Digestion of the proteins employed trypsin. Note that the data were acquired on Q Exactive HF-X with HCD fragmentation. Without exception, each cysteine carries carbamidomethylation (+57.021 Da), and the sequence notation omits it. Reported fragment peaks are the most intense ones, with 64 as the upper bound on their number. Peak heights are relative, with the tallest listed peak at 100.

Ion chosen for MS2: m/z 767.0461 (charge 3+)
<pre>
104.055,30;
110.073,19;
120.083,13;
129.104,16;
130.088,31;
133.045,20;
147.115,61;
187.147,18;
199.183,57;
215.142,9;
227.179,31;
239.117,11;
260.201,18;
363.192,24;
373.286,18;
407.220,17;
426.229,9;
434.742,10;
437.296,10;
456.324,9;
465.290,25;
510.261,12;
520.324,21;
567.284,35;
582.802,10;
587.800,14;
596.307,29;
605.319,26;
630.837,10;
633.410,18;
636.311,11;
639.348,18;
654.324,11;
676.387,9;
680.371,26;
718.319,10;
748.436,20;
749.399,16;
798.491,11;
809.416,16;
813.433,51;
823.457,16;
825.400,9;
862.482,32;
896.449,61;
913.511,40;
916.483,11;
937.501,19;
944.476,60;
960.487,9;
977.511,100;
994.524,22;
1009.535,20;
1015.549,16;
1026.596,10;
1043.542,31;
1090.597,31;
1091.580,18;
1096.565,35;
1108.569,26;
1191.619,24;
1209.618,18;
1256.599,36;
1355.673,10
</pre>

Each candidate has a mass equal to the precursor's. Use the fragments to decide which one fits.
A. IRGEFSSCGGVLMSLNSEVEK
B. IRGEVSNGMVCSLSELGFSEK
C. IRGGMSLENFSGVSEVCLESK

B (IRGEVSNGMVCSLSELGFSEK). How many b and y ions match? 1 for A, 15 for B and 3 for C.

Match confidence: 90%
Identified fragments:
104.055 → imm M
120.083 → imm F
129.104 → y1-18
130.088 → y1-17
133.045 → imm C(cam)
147.115 → y1
363.192 → y3
407.220 → b8^2
510.261 → y4
567.284 → y5
680.371 → y6
809.416 → y7
813.433 → b8
896.449 → y8
916.483 → a9
944.476 → b9
1009.535 → y9
1015.549 → a10
1043.542 → b10
1096.565 → y10
1256.599 → y11
1355.673 → y12
Further peaks fit a co-eluting peptide: IITHPNFNGNTLDNDIM[Oxidation]LIK, 3+, precursor 767.07. Ions: b2 227.179, y2 260.201, y3 373.286, b4 465.290, y4 520.324, y5 633.410, b6 676.387, y6 748.436, b7 823.457, y7 862.482, b8 937.501, y8 977.511, b9 994.524, y9 1090.597, b10 1108.569, b11 1209.618